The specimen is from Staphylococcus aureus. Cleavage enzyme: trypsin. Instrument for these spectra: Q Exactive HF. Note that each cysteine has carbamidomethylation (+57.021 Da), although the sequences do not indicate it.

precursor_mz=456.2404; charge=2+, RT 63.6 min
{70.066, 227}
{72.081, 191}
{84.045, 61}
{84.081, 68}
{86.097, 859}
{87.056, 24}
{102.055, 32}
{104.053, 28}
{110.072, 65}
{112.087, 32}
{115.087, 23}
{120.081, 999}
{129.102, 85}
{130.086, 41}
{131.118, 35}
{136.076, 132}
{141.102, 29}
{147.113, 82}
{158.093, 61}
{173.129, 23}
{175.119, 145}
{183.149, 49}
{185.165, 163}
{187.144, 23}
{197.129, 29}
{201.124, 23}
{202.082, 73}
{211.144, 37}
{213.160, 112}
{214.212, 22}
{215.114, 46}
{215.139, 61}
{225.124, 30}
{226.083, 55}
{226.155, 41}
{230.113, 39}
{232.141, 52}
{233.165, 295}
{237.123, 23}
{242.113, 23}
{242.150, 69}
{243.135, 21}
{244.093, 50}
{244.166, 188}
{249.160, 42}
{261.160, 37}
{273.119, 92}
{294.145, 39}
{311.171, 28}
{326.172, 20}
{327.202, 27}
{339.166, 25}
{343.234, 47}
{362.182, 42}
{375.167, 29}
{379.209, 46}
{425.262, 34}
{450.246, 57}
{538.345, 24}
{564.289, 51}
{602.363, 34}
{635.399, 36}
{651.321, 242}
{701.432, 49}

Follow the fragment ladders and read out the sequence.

The 2+ precursor ion, m/z 456.2404, has neutral mass 910.466 Da.

y ions read from the C-terminal end; the starting point is water plus a proton (19.018):
y1 175.119: +156.101 = R
y2 232.141: +57.022 = G
y3 379.209: +147.068 = F
y4 450.246: +71.037 = A
y5 564.289: +114.043 = N
y6 651.321: +87.032 = S
Gap from the last y ion to MH+: 260.15 = a gap that could be F + L/I

Reading, N- to C-terminus: <gap 260.15>SNAFGR (unresolved stretches are given as masses).

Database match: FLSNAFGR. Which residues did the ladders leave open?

FL weighs 260.152, for the gap of 260.15.
Total: 910.466 Da calculated, 910.466 Da from the precursor.

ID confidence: confident, 99%
Fragment annotation: 175.119 is y1 +R | 232.141 is y2 +G | 379.209 is y3 +F | 450.246 is y4 +A | 564.289 is y5 +N | 651.321 is y6 +S | 261.160 is b2 +FL | 158.093 is y1-17 | 215.114 is y2-17 | 362.182 is y3-17 | 233.165 is a2 | 173.129 is int. LS-28 | 201.124 is int. LS | 202.082 is int. SN | 273.119 is int. SNA | 86.097 is immonium L/I | 87.056 is immonium N | 112.087 is immonium R-17 | 120.081 is immonium F